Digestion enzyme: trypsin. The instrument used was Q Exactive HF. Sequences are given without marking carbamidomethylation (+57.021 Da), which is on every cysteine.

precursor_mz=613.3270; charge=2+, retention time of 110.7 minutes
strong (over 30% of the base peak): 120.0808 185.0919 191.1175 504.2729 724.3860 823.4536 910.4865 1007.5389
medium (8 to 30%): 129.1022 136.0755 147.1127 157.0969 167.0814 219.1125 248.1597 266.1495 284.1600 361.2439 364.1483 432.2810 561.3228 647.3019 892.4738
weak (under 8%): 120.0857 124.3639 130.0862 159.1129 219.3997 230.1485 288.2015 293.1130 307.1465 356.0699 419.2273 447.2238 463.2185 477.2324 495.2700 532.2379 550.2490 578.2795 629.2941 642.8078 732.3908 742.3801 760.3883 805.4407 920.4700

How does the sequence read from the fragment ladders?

Neutral mass 1224.639 Da (precursor m/z 613.3270, 2+).

For the y series, read from the C-terminus and start from water plus a proton (19.018):
y1 147.1127: +128.0949 = K
y2 248.1597: +101.0470 = T
y3 361.2439: +113.0842 = L/I
y4 432.2810: +71.0371 = A
y5 561.3228: +129.0418 = E
y6 724.3860: +163.0632 = Y
y7 823.4536: +99.0676 = V
y8 910.4865: +87.0329 = S
y9 1007.5389: +97.0524 = P
Last y -> MH+ (whole peptide): 218.11 = a gap (could be A + F, in either order)

Partial sequence: <gap 218.11>PSVYEALTK. L stands for leucine or isoleucine, which have the same mass.

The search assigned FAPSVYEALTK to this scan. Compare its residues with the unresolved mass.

218.11: FA, 218.106 by calculation
Total: 1224.639 Da calculated, 1224.639 Da from the precursor.

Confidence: secure
Explained peaks:
Imm-F	120.0808
y1-H2O+	129.1022
y1-NH3+	130.0862
Imm-Y	136.0755
y1+	147.1127
int(PS-CO)	157.0969
int(PS-H2O)	167.0814
int(PS)	185.0919
a2+	191.1175
b2+	219.1125
y2-H2O+	230.1485
y2+	248.1597
int(PSV-H2O)	266.1495
int(PSV)	284.1600
int(YE)	293.1130
y3+	361.2439
int(YEA)	364.1483
y4+	432.2810
int(PSVY)	447.2238
int(VYEA)	463.2185
int(YEAL)	477.2324
y9-H2O++	495.2700
y9++	504.2729
y5+	561.3228
int(PSVYEA)	647.3019
y6+	724.3860
y7-H2O+	805.4407
y7+	823.4536
y8-H2O+	892.4738
y8+	910.4865
y9+	1007.5389